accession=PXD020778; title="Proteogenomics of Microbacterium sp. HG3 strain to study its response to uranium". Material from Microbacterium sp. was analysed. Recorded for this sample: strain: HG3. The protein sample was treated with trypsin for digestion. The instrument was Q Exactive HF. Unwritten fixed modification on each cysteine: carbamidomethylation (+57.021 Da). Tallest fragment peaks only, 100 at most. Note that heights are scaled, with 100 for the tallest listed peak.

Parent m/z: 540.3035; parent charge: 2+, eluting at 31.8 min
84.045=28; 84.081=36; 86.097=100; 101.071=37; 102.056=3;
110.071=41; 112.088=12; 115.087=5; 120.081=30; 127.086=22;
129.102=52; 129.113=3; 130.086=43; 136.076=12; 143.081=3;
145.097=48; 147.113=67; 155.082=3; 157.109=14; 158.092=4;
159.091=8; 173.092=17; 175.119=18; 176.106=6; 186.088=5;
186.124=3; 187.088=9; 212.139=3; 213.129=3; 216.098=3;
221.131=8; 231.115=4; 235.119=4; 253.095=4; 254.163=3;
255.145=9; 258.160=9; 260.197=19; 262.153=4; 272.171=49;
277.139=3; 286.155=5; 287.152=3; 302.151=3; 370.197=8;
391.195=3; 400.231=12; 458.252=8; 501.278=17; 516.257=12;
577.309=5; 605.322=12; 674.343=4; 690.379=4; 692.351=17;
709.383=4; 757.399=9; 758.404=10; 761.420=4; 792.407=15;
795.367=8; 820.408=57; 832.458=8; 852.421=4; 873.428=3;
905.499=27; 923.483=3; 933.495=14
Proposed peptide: RPGFFSQIK
Confidence in the match: 0.98
Modified residues: none | Explained intensity: 56% | Bond coverage: 6 of 8 | Neutral mass: 1078.592 Da | Residues the ladder does not order: R1-P2, G3-F4
What each peak is: 147.113: y1 | 260.197: y2 | 254.163: b2 | 458.252: b4 | 605.322: b5 | 692.351: b6 | 820.408: b7 | 933.495: b8 | 129.102: y1-H2O | 130.086: y1-NH3 | 905.499: y8-H2O | 674.343: b6-H2O | 129.113: a1 | 302.151: internal PGF | 84.045: imm(Q-NH3) | 84.081: imm(K-NH3) | 86.097: imm(L/I) | 101.071: imm(Q) | 112.088: imm(R-NH3) | 120.081: imm(F)